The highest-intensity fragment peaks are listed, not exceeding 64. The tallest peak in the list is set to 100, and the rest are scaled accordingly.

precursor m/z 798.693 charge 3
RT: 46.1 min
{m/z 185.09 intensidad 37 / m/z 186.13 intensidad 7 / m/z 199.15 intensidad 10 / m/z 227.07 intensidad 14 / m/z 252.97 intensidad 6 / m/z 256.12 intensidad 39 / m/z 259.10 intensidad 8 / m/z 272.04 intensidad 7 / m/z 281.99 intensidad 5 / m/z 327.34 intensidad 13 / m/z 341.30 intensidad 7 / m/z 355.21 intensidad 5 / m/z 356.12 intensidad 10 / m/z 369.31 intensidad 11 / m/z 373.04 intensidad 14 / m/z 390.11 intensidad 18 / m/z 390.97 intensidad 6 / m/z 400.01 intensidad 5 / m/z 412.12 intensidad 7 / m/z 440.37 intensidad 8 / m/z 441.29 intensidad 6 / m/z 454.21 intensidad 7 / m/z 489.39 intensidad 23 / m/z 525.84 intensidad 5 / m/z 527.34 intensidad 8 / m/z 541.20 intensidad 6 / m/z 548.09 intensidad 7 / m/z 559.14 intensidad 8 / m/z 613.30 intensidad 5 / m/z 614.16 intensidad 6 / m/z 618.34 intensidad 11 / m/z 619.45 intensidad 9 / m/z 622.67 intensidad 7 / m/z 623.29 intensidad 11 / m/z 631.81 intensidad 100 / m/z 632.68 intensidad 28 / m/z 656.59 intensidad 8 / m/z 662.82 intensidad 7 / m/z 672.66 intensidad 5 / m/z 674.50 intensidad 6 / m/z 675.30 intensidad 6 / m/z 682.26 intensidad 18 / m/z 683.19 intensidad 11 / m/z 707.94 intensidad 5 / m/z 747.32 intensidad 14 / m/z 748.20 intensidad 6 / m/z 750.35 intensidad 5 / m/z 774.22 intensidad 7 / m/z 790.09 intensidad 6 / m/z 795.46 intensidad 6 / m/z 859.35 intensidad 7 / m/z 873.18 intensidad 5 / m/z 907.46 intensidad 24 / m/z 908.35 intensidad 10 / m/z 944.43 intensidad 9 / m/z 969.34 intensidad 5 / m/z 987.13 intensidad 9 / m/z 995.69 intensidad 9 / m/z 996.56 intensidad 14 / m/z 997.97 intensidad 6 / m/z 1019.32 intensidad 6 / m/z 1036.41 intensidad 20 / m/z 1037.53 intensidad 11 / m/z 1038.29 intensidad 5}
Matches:
1) ALALASSENSSTPEEC(cam)EEVNEK, probability 99%
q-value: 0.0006 | Protein match: Nucleolar protein 56 (Nop56, Q9D6Z1) | Position in protein: 456-477 | Measured neutral mass: 2393.057 Da | Cleavage: one end was not made by the enzyme
Peak annotations:
390.11	y3
489.39	y4
618.34	y5
747.32	y6
907.46	y7
454.21	y7^2
1036.41	y8
631.81	y10^2
682.26	y11^2
185.09	b2
256.12	b3
369.31	b4
440.37	b5
527.34	b6
944.43	b10
259.10	y2-17
390.97	y3 M+1
748.20	y6 M+1
908.35	y7 M+1
1037.53	y8 M+1

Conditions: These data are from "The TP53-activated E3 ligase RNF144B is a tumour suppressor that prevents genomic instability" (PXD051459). Sample: Mus musculus. Conditions of this sample: material: oncogene-expressing (E1A, HRas G12V) mouse embryonic fibroblasts; genotype: control shRNA (Renilla); medium: DMEM with 10% FBS. The protease here was trypsin. The measurements used Orbitrap Eclipse as the mass spectrometer and HCD for fragmentation. Fragment m/z values are accurate only to about 0.5.